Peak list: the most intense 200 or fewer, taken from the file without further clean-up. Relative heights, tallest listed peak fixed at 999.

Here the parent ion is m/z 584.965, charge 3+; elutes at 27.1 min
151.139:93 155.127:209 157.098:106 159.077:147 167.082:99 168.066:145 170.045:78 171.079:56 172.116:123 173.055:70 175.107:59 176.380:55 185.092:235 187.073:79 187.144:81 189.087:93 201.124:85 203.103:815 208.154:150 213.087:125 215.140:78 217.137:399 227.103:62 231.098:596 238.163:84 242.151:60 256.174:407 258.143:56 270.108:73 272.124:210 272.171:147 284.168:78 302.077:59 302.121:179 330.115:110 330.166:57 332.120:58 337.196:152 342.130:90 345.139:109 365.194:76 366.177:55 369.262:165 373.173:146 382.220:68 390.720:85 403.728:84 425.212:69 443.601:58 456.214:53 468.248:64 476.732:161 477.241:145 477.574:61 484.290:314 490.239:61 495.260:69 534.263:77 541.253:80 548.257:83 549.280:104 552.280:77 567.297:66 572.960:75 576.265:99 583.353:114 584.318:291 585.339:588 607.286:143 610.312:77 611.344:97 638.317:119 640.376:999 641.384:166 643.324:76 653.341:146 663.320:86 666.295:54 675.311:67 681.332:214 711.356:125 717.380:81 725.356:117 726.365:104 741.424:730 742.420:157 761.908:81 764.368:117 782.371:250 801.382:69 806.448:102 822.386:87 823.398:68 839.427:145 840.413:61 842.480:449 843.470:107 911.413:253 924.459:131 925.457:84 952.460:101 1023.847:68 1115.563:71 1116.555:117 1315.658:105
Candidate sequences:
1. TEAK[Label:13C(6)15N(2)]EASGETTGVDITK[Label:13C(6)15N(2)]: 0.99
PTMs: a heavy SILAC label on K4 and a heavy SILAC label on K17 | Molecular formula: C59[13C]12H121N15[15N]4O31 | Calculated monoisotopic mass: 1751.8760 Da | Share of listed intensity explained: 53% | Bonds covered: 14 of 16 | Protein: Zinc finger CCCH domain-containing protein 11A (ZC3H11A, O75152) | Neutral mass: 1751.873 Da
Peaks accounted for: [(155.127, "y1"), (157.098, "internal-GV"), (159.077, "internal-AS"), (187.073, "internal-GE"), (187.144, "internal-IT-CO"), (203.103, "a2"), (208.154, "internal-AK[Label:13C(6)15N(2)]"), (213.087, "b2-H2O"), (215.140, "internal-IT"), (231.098, "b2"), (238.163, "y2-H2O"), (256.174, "y2"), (258.143, "internal-TGV"), (272.124, "internal-GVD"), (330.166, "internal-DIT"), (337.196, "internal-EAK[Label:13C(6)15N(2)]"), (345.139, "internal-EASG"), (369.262, "y3"), (373.173, "internal-TGVD"), (456.214, "b9²⁺"), (484.290, "y4"), (548.257, "b11-H2O²⁺"), (549.280, "b5-H2O"), (567.297, "b5"), (583.353, "y5"), (638.317, "b6"), (640.376, "y6"), (641.384, "y6 M+1"), (717.380, "y14-H2O²⁺"), (725.356, "b7"), (726.365, "b7 M+1"), (741.424, "y7"), (761.908, "y15²⁺"), (764.368, "b8-H2O"), (782.371, "b8"), (842.480, "y8"), (911.413, "b9"), (1115.563, "y11"), (1315.658, "y13")]

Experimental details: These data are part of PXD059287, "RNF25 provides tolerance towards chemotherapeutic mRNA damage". Taxon: Homo sapiens. Conditions of this sample: strain: HAP1; material: cells; dose: 5 µM; time: 4 hours; extract: diGly (ubiquitin remnant) peptide enrichment. The enzyme used for digestion was trypsin. Instrument used: Q Exactive Plus. Fragmentation used: HCD.